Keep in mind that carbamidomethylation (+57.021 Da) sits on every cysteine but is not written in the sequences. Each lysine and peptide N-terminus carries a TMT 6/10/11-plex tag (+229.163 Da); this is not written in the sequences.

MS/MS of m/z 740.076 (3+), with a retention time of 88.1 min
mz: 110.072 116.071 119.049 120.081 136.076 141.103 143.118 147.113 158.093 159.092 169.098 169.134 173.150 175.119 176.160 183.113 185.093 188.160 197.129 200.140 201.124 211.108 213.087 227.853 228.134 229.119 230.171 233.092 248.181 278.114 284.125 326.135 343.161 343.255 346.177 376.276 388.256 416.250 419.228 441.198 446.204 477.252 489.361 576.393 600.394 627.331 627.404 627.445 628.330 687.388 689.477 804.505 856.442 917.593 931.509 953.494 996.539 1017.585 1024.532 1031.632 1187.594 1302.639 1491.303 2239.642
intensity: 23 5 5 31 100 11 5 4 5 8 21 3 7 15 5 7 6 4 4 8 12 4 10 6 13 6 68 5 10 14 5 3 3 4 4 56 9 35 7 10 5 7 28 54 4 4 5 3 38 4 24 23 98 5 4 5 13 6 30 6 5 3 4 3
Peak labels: y1 +K (376.276) | y2 +I (489.361) | y3 +S (576.393) | y4 +L (689.477) | y5 +D (804.505) | y6 +L (917.593) | y7 +N (1031.632) | b1 +W (416.250) | b3 +PD (628.330) | b5 +ID (856.442) | b6 +P (953.494) | b7 +A (1024.532) | b8 +Y (1187.594) | a1 (388.256) | a7 (996.539) | internal-PA-CO (141.103) | internal-PA (169.098) | internal-LS-H2O (183.113) | internal-PD-CO (185.093) | internal-NL-CO (200.140) | internal-LS (201.124) | internal-PD (213.087) | internal-NL (228.134) | internal-DI (229.119) | internal-YN (278.114) | internal-DPA (284.125) | internal-NLD (343.161) | internal-PDID (441.198) | internal-PAYN (446.204) | immonium Y (136.076) | immonium W (159.092) | intact tag (230.171)
Interpretation: WPDIDPAYNLDLSIK
Estimated confidence: 99%
Formula: C98[13C]8H162N20[15N]2O29 | Calculated monoisotopic mass: 2217.2087 Da | Explained intensity: 78% | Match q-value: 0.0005 | From protein: leucine--tRNA ligase (LeuRS-m, Q9VZ82) | Measured neutral mass: 2217.206 Da

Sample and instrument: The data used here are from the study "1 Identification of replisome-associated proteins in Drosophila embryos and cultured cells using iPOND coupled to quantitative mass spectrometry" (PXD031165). The biological material was derived from Drosophila melanogaster. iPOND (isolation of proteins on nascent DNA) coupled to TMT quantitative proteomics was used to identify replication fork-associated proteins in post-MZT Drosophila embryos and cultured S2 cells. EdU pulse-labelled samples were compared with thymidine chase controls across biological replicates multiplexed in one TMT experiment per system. Sample details: extract: iPOND streptavidin pull-down of EdU-labelled nascent chromatin; multiplexed conditions: EdU pulse and thymidine chase replicates. Protease for the digest: trypsin. The method of fragmentation was HCD.